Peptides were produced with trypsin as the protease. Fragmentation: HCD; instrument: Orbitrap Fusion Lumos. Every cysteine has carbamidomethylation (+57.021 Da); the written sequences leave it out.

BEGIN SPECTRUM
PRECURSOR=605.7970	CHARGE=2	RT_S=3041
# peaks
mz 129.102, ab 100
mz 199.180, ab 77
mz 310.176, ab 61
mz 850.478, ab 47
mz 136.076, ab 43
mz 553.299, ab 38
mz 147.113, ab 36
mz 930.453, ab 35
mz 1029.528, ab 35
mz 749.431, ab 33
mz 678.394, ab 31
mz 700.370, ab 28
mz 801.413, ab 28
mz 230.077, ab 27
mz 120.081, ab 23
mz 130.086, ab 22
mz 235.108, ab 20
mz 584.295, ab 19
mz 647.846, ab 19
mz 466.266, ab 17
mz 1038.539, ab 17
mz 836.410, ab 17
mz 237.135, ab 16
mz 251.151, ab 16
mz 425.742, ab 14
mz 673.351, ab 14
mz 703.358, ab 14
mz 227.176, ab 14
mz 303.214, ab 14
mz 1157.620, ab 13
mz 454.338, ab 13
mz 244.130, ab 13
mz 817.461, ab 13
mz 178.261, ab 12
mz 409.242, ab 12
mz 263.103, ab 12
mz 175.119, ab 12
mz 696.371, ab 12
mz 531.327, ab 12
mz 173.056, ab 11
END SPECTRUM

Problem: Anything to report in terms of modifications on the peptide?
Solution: Yes, modified as follows: carbamylation on the N-terminus.

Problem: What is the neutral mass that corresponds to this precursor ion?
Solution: It is 1209.579 Da, since (m/z − 1.00728) × 2 gives that value.

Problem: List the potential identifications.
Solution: (carb)-EGMTAFVEKR
Posterior probability: 0.85
Close rivals: nothing close

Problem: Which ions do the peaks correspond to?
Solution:
120.08 F immonium
173.06 b1
175.12 y1
230.08 b2
303.21 y2
425.74 y7++
531.33 y4
678.39 y5
749.43 y6
850.48 y7
1038.54 y9

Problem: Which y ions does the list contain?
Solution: y1, y2, y4, y5, y6, y7 and y9.

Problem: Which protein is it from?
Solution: Enoyl-CoA hydratase, mitochondrial (Echs1, Q8BH95), residues 274 to 283.